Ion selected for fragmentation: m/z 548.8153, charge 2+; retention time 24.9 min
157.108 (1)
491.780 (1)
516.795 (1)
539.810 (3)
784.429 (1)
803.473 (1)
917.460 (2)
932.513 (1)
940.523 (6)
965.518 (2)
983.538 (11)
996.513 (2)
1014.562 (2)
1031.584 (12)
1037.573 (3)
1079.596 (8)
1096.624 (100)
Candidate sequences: {"RPPNLRGSSL": "60%"}
Interpreted peaks:
p-H2O++: 539.810
y9+: 940.523
b9+: 965.518
p+: 1096.624

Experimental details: organism=Homo sapiens. The sample: strain: C1R.B*07:02; material: B-lymphoblastoid cells; genotype: transfected with HLA-B*07:02; treatment: uninfected; extract: HLA class I peptides immunopurified with W6/32 antibody; fraction: pool 1. Sample preparation did not include digestion with a protease. Which instrument? Q Exactive.